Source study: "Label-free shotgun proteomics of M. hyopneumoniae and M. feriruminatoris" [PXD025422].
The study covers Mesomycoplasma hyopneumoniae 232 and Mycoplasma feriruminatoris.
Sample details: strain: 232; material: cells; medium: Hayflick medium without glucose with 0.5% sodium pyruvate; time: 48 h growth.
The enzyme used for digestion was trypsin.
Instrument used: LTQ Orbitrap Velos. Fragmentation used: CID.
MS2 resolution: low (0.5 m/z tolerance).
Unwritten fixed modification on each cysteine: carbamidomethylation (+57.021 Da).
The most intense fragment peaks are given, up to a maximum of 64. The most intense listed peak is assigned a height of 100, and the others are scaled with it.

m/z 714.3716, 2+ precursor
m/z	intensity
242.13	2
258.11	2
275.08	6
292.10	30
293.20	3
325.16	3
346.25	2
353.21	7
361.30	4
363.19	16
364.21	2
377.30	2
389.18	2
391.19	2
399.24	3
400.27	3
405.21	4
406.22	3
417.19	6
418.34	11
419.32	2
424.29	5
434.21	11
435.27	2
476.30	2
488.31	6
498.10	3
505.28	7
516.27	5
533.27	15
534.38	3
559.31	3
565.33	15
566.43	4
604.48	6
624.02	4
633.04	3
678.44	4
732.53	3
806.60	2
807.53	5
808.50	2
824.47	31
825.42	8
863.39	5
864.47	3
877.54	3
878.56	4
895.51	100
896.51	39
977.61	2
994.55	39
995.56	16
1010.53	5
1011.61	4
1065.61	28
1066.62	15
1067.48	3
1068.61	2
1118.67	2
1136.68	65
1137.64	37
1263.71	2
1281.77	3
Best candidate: YQAAVAQMFGTIK
ID confidence: high, 99%
Runners-up: none
Modifications: none
Theoretical neutral mass: 1426.7279 Da
Precursor mass error: +0.5 ppm
Share of listed intensity explained: 90%
Backbone bonds with an ion: 11 of 12
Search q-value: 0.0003
Precursor neutral mass: 1426.729 Da
Order taken from the database: T11-I12
Assigned peaks: 361.30 y3, 418.34 y4, 565.33 y5, 824.47 y7, 895.51 y8, 994.55 y9, 1065.61 y10, 1136.68 y11, 633.04 y12²⁺, 292.10 b2, 363.19 b3, 434.21 b4, 533.27 b5, 604.48 b6, 732.53 b7, 863.39 b8, 1010.53 b9, 1281.77 b12, 242.13 y2-H2O, 678.44 y6-H2O, 807.53 y7-NH3, 877.54 y8-H2O, 878.56 y8-NH3, 977.61 y9-NH3, 1118.67 y11-H2O, 275.08 b2-NH3, 346.25 b3-NH3, 417.19 b4-NH3, 516.27 b5-NH3, 1263.71 b12-H2O, 505.28 a5, 364.21 b3+i, 419.32 y4+i, 435.27 b4+i, 534.38 b5+i, 566.43 y5+i, 808.50 y7-NH3+i, 825.42 y7+i, 864.47 b8+i, 896.51 y8+i, 995.56 y9+i, 1011.61 b9+i, 1066.62 y10+i, 1137.64 y11+i